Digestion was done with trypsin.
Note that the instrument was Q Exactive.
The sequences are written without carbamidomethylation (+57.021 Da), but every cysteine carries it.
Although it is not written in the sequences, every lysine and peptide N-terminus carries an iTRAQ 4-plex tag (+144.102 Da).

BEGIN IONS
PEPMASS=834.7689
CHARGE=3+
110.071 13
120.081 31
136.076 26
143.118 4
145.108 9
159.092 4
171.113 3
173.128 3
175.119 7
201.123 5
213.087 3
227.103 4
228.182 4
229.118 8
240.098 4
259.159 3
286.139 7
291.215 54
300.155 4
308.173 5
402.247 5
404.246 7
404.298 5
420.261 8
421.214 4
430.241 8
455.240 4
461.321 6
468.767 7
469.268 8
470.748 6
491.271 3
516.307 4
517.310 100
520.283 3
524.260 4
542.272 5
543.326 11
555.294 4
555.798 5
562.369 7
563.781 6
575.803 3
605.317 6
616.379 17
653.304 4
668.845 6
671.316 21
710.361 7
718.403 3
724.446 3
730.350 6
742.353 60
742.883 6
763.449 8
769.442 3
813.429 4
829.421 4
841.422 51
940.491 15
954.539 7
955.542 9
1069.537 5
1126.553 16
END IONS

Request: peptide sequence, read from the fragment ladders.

For precursor m/z 834.7689 and charge 3+: neutral mass 2501.285 Da.

The y ladder begins at 19.018 (water plus a proton) and is read from the C-terminus:
y1 291.215: +272.197 = K(+144.10)
y2 420.261: +129.046 = E
y3 517.310: +97.049 = P
y4 616.379: +99.069 = V
y5 763.449: +147.070 = F
Remaining mass between the last y ion and MH+: 1738.84 = a gap that this step does not resolve

Starting from a proton (1.007), the b series reads from the N-terminus:
b1 308.173: +307.166 = Y with the terminal +144.10
b2 455.240: +147.067 = F
b3 542.272: +87.032 = S
b4 671.316: +129.044 = E
b5 742.353: +71.037 = A
b6 841.422: +99.069 = V
b7 940.491: +99.069 = V
b8 1069.537: +129.046 = E
b9 1126.553: +57.016 = G

Across the two ladders, b 1126.553 to the complement of y 763.449: 613.30 = a gap that this step does not resolve

That gives YFSEAVVEG{613.30}FVPEK; these steps do not settle the rest.

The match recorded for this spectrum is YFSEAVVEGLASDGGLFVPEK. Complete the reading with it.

613.30 = LASDGGL (calculated 613.307)
Whole peptide: calculated 2501.293 Da, measured 2501.285.

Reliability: 99%
Peaks accounted for:
291.215,y1
420.261,y2
517.310,y3
259.159,y3^2
616.379,y4
763.449,y5
308.173,b1
455.240,b2
542.272,b3
671.316,b4
742.353,b5
841.422,b6
940.491,b7
1069.537,b8
1126.553,b9
402.247,y2-18
524.260,b3-18
653.304,b4-18
813.429,a6
143.118,int AV-28
171.113,int AV
201.123,int VE-28
227.103,int PE
229.118,int VE
286.139,int VEG
300.155,int EAV
120.081,immonium F
136.076,immonium Y
145.108,tag ion